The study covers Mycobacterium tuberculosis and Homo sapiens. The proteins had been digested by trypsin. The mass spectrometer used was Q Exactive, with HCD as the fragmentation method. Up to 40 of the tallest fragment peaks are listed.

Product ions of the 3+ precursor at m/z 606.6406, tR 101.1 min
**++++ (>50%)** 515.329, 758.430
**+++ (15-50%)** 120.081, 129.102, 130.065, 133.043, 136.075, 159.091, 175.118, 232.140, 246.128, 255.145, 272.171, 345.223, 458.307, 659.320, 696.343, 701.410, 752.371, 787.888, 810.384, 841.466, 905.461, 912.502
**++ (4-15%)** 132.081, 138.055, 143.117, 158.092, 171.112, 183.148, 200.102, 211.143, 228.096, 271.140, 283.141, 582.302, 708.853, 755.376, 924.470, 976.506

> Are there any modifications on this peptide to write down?
Yes. Modification(s): carbamidomethylation on C7 and oxidation on M10.

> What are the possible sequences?
1. LGNGVQC(cam)LAM(ox)GWGLLGR, near certain, 99%

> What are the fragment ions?
133.04 → imm. C(cam)
143.12 → a2
158.09 → y1-NH3
159.09 → imm. W
171.11 → b2
175.12 → y1
232.14 → y2
271.14 → internal-NGV
345.22 → y3
458.31 → y4
515.33 → y5
701.41 → y6
758.43 → y7
841.47 → y8-CH4SO
905.46 → y8
912.50 → y9-CH4SO
976.51 → y9

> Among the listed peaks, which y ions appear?
y1, y2, y3, y4, y5, y6, y7, y8 and y9.

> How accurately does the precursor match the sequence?
With a calculated m/z of 606.6432, the error comes to -4.2 ppm.